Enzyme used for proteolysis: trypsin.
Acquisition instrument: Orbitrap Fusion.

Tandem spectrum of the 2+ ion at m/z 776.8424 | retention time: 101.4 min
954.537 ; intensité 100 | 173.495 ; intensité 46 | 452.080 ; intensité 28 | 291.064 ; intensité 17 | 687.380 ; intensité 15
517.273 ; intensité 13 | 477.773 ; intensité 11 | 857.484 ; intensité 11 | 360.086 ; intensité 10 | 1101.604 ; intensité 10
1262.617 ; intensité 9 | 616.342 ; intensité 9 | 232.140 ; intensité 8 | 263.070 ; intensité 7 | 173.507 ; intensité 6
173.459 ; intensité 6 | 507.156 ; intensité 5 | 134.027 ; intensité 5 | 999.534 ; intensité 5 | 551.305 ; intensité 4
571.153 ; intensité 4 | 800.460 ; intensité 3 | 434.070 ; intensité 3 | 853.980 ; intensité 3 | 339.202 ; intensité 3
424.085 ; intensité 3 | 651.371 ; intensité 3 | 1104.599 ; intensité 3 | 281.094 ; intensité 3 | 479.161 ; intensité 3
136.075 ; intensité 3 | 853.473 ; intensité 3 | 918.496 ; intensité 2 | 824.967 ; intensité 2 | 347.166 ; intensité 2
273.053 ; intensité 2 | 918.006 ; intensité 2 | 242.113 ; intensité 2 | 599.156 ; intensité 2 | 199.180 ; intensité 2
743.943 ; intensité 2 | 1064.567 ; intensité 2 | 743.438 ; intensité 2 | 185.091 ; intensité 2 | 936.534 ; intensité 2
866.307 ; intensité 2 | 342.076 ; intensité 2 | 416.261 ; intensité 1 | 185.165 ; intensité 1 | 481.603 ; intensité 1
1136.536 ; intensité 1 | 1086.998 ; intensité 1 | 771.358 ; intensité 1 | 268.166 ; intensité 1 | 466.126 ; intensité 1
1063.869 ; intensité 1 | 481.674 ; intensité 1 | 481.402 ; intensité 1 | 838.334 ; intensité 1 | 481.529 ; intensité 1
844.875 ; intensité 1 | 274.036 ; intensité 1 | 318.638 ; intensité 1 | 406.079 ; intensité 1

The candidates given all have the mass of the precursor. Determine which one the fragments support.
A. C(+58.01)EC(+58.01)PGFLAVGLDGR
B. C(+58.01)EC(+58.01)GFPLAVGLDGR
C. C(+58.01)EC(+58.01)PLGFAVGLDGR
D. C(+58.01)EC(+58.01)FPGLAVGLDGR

D

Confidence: confident, 99%
Peak labels:
- y(2) +GR, 232.140
- y(3) +D, 347.166
- y(5) +GL, 517.273
- y(6) +V, 616.342
- y(7) +A, 687.380
- y(8) +L, 800.460
- y(9) +G, 857.484
- y(10) +P, 954.537
- y(10)++, 477.773
- y(11) +F, 1101.604
- y(11)++, 551.305
- y(12) +C(+58.01), 1262.617
- b(2) +C(+58.01)E, 291.064
- b(3) +C(+58.01), 452.080
- b(7), 866.307
- y(10)-H2O, 936.534
- b(2)-H2O, 273.053
- b(3)-H2O, 434.070
- a(1), 134.027
- a(2), 263.070
- a(3), 424.085
- int(PGL), 268.166
- int(PGLA), 339.202